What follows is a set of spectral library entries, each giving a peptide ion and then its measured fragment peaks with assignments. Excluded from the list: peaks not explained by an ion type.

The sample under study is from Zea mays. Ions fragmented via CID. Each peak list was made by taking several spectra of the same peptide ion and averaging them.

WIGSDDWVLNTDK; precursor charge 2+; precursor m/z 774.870
#1 mz 1362.641, height 142, ann y12
#2 mz 1249.555, height 999, ann y11
#3 mz 1231.535, height 59, ann y11-H2O
#4 mz 1192.537, height 139, ann y10
#5 mz 1105.511, height 241, ann y9
#6 mz 990.475, height 138, ann y8
#7 mz 875.447, height 190, ann y7
#8 mz 766.347, height 352, ann precursor-NH3++
#9 mz 765.856, height 191, ann precursor-H2O++
#10 mz 689.372, height 340, ann y6
#11 mz 681.822, height 179, ann y12++
#12 mz 590.306, height 496, ann y5
#13 mz 572.297, height 85, ann y5-H2O
#14 mz 477.223, height 335, ann y4
#15 mz 363.181, height 145, ann y3
#16 mz 300.167, height 277, ann b2
#17 mz 272.170, height 928, ann a2
Probability: 99%

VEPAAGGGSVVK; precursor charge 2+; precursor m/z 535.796
#1 mz 971.505, height 27, ann y11
#2 mz 953.490, height 37, ann y11-H2O
#3 mz 842.461, height 999, ann y10
#4 mz 824.449, height 37, ann y10-H2O
#5 mz 745.409, height 696, ann y9
#6 mz 674.373, height 814, ann y8
#7 mz 603.336, height 480, ann y7
#8 mz 546.316, height 102, ann y6
#9 mz 489.293, height 41, ann y5
#10 mz 468.236, height 33, ann b5
#11 mz 421.733, height 798, ann y10++
#12 mz 411.191, height 54, ann PAAGGG internal
#13 mz 246.176, height 38, ann y2
#14 mz 240.129, height 48, ann PAA internal
#15 mz 229.114, height 62, ann b2
#16 mz 201.120, height 79, ann a2
Probability: 99%

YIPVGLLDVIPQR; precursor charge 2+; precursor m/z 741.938
#1 mz 1206.705, height 202, ann y11
#2 mz 1109.655, height 57, ann y10
#3 mz 1010.585, height 285, ann y9
#4 mz 970.551, height 27, ann b9
#5 mz 953.565, height 69, ann y8
#6 mz 840.482, height 235, ann y7
#7 mz 756.453, height 30, ann b7
#8 mz 727.400, height 202, ann y6
#9 mz 660.398, height 39, ann y12++
#10 mz 643.372, height 42, ann b6
#11 mz 612.374, height 90, ann y5
#12 mz 603.854, height 999, ann y11++
#13 mz 595.337, height 89, ann PVGLLD internal
#14 mz 530.290, height 37, ann b5
#15 mz 513.305, height 86, ann y4
#16 mz 400.223, height 141, ann y3
#17 mz 277.150, height 41, ann b2
#18 mz 254.146, height 31, ann PVG internal
#19 mz 249.156, height 64, ann a2
Probability: 99%

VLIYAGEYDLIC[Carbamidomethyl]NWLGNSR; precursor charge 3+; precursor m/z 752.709
#1 mz 1137.565, height 182, ann b10
#2 mz 1119.521, height 282, ann y9
#3 mz 1024.479, height 396, ann b9
#4 mz 1006.433, height 999, ann y8
#5 mz 989.408, height 245, ann y8-NH3
#6 mz 909.459, height 109, ann b8
#7 mz 876.385, height 195, ann y15-NH3++ isotope
#8 mz 875.893, height 134, ann y15-NH3++
#9 mz 846.408, height 558, ann y7
#10 mz 746.392, height 182, ann b7
#11 mz 732.368, height 577, ann y6
#12 mz 560.334, height 202, ann b5
#13 mz 546.291, height 860, ann y5
#14 mz 532.339, height 103, ann a5
#15 mz 433.209, height 624, ann y4
Probability: 99%